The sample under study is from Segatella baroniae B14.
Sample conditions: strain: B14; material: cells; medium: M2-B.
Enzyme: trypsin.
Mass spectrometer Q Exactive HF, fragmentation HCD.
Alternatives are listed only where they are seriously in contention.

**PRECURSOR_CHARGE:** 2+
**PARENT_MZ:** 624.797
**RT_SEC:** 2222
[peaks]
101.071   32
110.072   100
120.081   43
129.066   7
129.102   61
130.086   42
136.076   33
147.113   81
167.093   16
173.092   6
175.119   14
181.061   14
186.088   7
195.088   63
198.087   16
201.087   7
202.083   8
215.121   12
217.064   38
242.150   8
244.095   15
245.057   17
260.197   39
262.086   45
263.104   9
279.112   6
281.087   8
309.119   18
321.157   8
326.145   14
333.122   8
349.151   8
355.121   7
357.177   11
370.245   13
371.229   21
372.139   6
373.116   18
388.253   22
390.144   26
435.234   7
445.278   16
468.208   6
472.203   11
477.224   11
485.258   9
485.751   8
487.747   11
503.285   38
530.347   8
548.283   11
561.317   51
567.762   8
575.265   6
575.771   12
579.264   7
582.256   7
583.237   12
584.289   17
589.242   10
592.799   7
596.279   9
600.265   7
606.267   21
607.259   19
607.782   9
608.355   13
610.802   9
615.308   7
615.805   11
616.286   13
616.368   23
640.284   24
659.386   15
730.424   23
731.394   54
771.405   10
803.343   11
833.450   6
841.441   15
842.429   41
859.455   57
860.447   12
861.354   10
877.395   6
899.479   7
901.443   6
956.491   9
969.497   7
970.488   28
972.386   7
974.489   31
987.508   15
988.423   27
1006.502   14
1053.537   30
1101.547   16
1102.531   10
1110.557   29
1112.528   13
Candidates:
1) M(+15.99)NQQDLDQIK [99%]
Modified residues: oxidation on M1 | Elemental formula: C50H85N15O20S | Matched intensity: 44% | Backbone bonds with an ion: 9 of 9 | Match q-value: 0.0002 | Protein: DUF4301 domain-containing protein (PBR_1929, D8DWA1) | Location: 1-10 | Residues the ladder does not order: none
Ions assigned: y1 (147.113), y2 (260.197), y3 (388.253), y4 (503.285), y5 (616.368), y6 (731.394), y7 (859.455), y8 (987.508), y9 (1101.547), b2 (262.086), b3 (390.144), b7 (861.354), y1-H2O (129.102), y1-NH3 (130.086), y3-H2O (370.245), y3-NH3 (371.229), y7-H2O (841.441), y7-NH3 (842.429), y8-H2O (969.497), y8-NH3 (970.488), y8-H2O 2+ (485.258), y8-NH3 2+ (485.751), b2-CH4SO (198.087), b2-NH3 (245.057), b3-CH4SO (326.145), b3-H2O (372.139), b3-NH3 (373.116), b8-NH3 (972.386), precursor-CH4SO 2+ (592.799), precursor-NH3 2+ (616.286), QDL internal (357.177), QDLD internal (472.203), immonium Q (101.071)